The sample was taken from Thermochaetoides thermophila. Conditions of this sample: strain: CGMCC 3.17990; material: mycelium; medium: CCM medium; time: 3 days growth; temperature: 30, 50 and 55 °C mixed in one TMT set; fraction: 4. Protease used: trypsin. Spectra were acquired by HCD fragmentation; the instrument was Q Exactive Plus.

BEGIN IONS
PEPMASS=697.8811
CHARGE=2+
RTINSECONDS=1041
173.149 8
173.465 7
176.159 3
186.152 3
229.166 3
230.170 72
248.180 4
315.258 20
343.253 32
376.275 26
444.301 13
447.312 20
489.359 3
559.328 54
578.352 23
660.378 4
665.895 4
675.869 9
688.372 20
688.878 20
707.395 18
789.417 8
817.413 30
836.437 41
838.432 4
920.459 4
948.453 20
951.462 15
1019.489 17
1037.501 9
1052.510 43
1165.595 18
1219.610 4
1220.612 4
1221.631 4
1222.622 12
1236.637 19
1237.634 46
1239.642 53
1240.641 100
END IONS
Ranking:
* [+229.1629]-LTDEEMAK[+229.1629]	very high, 99%
Modified residues: a TMT 6/10/11-plex tag on the N-terminus and a TMT 6/10/11-plex tag on K8
Elemental formula: C54[13C]8H105N11[15N]2O20S
Calculated mass: 1393.7529 Da
Precursor error: -3.7 ppm
Share of listed intensity explained: 61%
Backbone bonds with an ion: 7 of 7
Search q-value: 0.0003
Source protein: Reductase-like protein (CTHT_0035900, G0S725)
Residues: 265-272
Species: Chaetomium thermophilum
Observed mass: 1393.748 Da
Order taken from the database: none
Ion assignments: 230.170: tag ion, 315.258: a1, 343.253: b1, 376.275: y1, 444.301: b2, 447.312: y2, 559.328: b3, 578.352: y3, 660.378: a4, 688.372: b4, 688.878: precursor-H2O^2, 707.395: y4, 789.417: a5, 817.413: b5, 836.437: y5, 920.459: a6, 948.453: b6, 951.462: y6, 1019.489: b7, 1052.510: y7